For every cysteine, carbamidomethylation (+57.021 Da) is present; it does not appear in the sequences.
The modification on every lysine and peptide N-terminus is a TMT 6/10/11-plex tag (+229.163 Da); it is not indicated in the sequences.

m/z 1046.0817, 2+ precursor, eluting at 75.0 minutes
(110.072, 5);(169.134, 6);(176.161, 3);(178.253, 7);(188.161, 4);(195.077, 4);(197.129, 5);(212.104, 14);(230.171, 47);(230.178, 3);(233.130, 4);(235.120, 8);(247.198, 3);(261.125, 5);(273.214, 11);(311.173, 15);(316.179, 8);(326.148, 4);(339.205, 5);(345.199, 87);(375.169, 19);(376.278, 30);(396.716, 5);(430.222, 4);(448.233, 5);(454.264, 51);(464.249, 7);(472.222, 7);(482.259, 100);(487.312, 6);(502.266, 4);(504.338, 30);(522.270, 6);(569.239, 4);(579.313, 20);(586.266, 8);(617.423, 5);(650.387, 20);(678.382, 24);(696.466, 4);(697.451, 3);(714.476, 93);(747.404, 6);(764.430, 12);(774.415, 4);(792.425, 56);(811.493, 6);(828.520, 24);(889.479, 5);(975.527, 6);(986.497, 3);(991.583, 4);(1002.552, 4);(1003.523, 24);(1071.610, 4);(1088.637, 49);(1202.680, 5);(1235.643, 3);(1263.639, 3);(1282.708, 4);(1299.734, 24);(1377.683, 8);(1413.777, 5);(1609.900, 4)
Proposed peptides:
1. DHPVNPNPYNPLQK: near certain, 99%
Modifications: only the fixed ones | Theoretical neutral mass: 2090.1315 Da | Intensity explained: 93% | Bonds covered: 13 of 13 | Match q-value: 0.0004 | Observed mass: 2090.149 Da | Order not fixed by the main ion series: none
Ion assignments: 110.072: Imm-H, 169.134: internal-PV-CO, 197.129: internal-PV, 212.104: internal-NP, 230.171: tag ion, 233.130: internal-PY-CO, 235.120: internal-HP, 261.125: internal-PY, 311.173: internal-PVN, 326.148: internal-NPN, 339.205: internal-PLQ, 345.199: b1, 375.169: internal-NPY, 376.278: y1, 448.233: internal-HPVN, 454.264: a2, 464.249: b2-H2O, 472.222: internal-PNPY, 482.259: b2, 487.312: y2-NH3, 502.266: b7++, 504.338: y2, 522.270: internal-PVNPN, 579.313: b3, 586.266: internal-PNPYN, 617.423: y3, 650.387: a4, 678.382: b4, 696.466: y4-H2O, 697.451: y4-NH3, 714.476: y4, 764.430: a5, 774.415: b5-H2O, 792.425: b5, 811.493: y5-NH3, 828.520: y5, 889.479: b6, 975.527: a7, 986.497: b7-NH3, 991.583: y6, 1003.523: b7, 1071.610: y7-NH3, 1088.637: y7, 1202.680: y8, 1235.643: a9, 1263.639: b9, 1282.708: y9-NH3, 1299.734: y9, 1377.683: b10, 1413.777: y10, 1609.900: y12

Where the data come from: The sample was obtained from Desulfitobacterium hafniense DCB-2. Sample details: strain: DCB-2; material: cells; extract: OFF-Gel peptide fraction; fraction: 09. Proteolysis was carried out with trypsin. The peptide ions were fragmented by HCD; the mass spectrometer was Orbitrap Fusion Lumos.